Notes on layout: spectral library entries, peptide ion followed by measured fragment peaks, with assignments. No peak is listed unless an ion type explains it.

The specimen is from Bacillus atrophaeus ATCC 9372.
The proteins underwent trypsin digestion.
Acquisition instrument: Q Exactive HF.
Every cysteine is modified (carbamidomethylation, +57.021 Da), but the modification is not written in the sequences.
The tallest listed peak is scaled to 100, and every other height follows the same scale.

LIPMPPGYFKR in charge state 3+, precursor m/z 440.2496
104.053	3	imm(M)
120.081	2	imm(F)
136.075	5	imm(Y)
155.081	1	int. PG
175.118	8	y1
199.180	42	a2
201.105	35	int. PM-CO
225.644	1	y3++
227.174	8	b2
229.100	14	int. PM
252.133	3	int. PPG
303.213	2	y2
307.174	1	y4++
335.687	1	y5++
364.859	6	y9+++
375.702	1	y6-NH3++
384.212	36	y6++
424.228	1	y7-NH3++
432.739	100	y7++
450.281	4	y3
480.226	1	int. PMPPG
498.257	3	y8++
613.345	2	y4
670.366	10	y5
690.360	4	int. PPGYFK
767.417	37	y6
847.450	2	y7-NH3
864.471	29	y7
995.514	1	y8
Confidence in the match: 0.99

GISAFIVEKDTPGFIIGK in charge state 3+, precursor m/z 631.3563
143.118	100	a2
147.113	19	y1
171.112	23	b2
204.135	21	y2
240.133	21	b3-H2O
258.143	10	b3
306.143	23	int. SAF
311.171	10	b4-H2O
317.218	25	y3
366.227	8	y7++
415.235	12	int. PGFI
419.228	13	int. ISAF
538.313	9	y10++
731.442	28	y7
832.488	13	y8
861.477	25	y16++
947.511	14	y9
1075.620	13	y10
1204.650	15	y11
1303.703	16	y12
Confidence in the match: 0.99

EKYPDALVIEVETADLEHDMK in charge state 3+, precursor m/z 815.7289
201.123	33	int. EV-CO
213.087	30	int. PD
229.118	28	int. EV
240.133	95	b2-H2O
243.134	28	int. IE
258.145	35	b2
278.153	40	y2
284.123	39	int. PDA
300.154	23	int. DAL
397.206	56	int. PDAL
403.197	35	b3-H2O
421.208	92	b3
496.275	63	int. PDALV
530.235	55	y4
772.371	46	y6
800.396	21	b7-NH3
817.411	25	b7
887.406	51	y7
898.460	47	b8-H2O
916.464	26	b8
958.416	48	y8
1012.985	31	y18++
1018.511	21	b18-NH3++
1059.479	100	y9
1158.599	27	b10
1188.521	65	y10
1287.575	47	y11
1398.595	19	y12-H2O
1399.622	20	y12-NH3
1416.624	62	y12
1529.704	74	y13
1628.762	30	y14
Confidence in the match: 0.90

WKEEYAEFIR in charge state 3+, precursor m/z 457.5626
102.055	27	imm(E)
120.081	26	imm(F)
136.076	92	imm(Y)
159.092	28	imm(W)
173.092	16	int. AE-CO
175.119	77	y1
201.087	8	int. AE
271.176	9	y2-NH3
288.202	28	y2
298.154	16	b2-NH3
315.180	8	b2
427.195	5	b3-NH3
435.270	86	y3
546.300	27	y4-H2O
556.242	12	b4-NH3
564.312	100	y4
573.265	10	b4
635.350	49	y5
719.309	6	b5-NH3
798.415	7	y6
1056.495	9	y8
Confidence in the match: 0.99

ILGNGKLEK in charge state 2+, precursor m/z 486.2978
84.081	6	imm(K-NH3)
86.097	100	imm(L/I)
129.102	11	y1-H2O
130.086	6	y1-NH3
147.113	11	y1
171.112	2	int. LG
186.124	2	int. GK
199.180	57	a2
227.175	14	b2
373.212	6	y7++
389.241	2	y3
429.755	17	y8++
517.340	2	y4
574.355	4	y5
728.398	4	y7-NH3
745.418	48	y7
858.502	10	y8
Confidence in the match: 0.99

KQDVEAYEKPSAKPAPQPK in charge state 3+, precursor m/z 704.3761
240.134	23	b2-NH3
244.166	68	y2
372.188	9	b3
469.277	26	y4
510.795	29	y10++
574.841	9	y11++
637.366	67	y6
698.699	12	parent-NH3+++
699.034	23	parent-NH3+++ isotope
737.879	20	b13++
834.395	18	b7
836.501	13	y8
870.468	17	b16++
923.535	16	y9
927.978	21	y17++
934.474	28	b17++
963.433	29	b8
983.500	13	y18-NH3++
992.002	28	y18++
1020.581	100	y10
1091.517	11	b9
Confidence in the match: 0.99